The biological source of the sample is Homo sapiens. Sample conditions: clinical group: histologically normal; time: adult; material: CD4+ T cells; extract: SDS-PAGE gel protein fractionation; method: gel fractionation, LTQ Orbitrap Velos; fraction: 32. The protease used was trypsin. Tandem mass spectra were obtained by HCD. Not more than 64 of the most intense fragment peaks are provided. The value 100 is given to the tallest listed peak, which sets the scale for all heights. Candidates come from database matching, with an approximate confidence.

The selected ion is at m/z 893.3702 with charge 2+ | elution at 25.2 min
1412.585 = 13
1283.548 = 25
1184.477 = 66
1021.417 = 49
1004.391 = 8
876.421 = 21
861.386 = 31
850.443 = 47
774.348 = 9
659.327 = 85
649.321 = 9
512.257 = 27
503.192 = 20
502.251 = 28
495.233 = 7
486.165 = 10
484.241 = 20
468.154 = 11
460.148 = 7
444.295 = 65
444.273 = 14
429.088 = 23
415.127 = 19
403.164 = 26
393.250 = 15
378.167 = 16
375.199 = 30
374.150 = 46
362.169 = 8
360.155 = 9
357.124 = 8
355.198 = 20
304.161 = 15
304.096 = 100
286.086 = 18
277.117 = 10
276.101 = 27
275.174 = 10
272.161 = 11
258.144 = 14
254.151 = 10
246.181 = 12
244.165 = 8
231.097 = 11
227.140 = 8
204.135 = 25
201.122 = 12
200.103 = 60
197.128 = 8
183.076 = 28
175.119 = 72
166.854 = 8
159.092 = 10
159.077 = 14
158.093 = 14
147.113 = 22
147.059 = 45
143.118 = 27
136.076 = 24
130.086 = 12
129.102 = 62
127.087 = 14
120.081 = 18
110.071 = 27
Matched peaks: y5 659.327; y1 175.119; y9 1184.477; y8 1021.417; b3 374.150; y7 861.386; y3 375.199; imm(H) 110.071; y4 512.257; y10 1283.548; imm(Y) 136.076; b4 503.192; imm(F) 120.081; y2 304.161; y1-NH3 158.093; y11 1412.585; b4-NH3 486.165; y6 774.348; y8-NH3 1004.391; b3-NH3 357.124; y4-NH3 495.233
Candidate: [Carbamyl]-AQMEVYC[Carbamidomethyl]SDFHAER
Estimated probability: 99%
Elemental formula: C74H108N22O26S2; Calculated mass: 1784.7247 Da; Explained intensity: 39%; Bond coverage: 11 of 13; Protein match: Optineurin (OPTN, Q96CV9); Taxon: Homo sapiens; Residues the ladder does not order: A1-M3